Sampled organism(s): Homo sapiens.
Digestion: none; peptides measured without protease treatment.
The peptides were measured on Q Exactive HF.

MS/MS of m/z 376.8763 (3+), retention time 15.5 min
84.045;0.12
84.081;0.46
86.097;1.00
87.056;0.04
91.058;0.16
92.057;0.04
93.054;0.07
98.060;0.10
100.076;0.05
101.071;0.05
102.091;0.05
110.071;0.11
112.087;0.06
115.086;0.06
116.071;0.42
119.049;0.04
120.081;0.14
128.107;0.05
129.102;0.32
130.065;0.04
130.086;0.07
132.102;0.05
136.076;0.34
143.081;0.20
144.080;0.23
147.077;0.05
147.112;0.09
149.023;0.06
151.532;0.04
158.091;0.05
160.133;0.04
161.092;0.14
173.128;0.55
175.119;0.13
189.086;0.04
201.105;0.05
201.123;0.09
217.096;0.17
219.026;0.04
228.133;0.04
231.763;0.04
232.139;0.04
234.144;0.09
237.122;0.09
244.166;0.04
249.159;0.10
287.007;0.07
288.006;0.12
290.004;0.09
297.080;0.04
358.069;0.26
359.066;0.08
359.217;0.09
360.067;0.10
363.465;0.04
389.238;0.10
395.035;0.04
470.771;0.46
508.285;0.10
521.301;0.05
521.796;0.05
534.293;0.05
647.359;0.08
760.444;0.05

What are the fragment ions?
{"Imm-L/I": 86.097, "y7++": 470.771, "Imm-Y": 136.076, "a2": 161.092, "y1": 175.119, "y6++": 389.238, "y4": 508.285, "y5-NH3": 647.359, "Imm-R-NH3": 112.087, "y6-NH3": 760.444, "y1-NH3": 158.091, "y2": 232.139, "b2": 189.086}

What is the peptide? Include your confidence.
  STYIRLYGR [almost certain]

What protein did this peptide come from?
Proteasome activator complex subunit 4 (PSME4, Q14997), residues 80 to 88.

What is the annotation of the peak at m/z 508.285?
That's y4 at m/z 508.285, in other words the last 4 residues (LYGR), charge 1+.

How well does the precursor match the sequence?
Using the theoretical m/z of 376.8769, one obtains an error of -1.5 ppm.

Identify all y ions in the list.
y1, y2, y4, y6 and y7.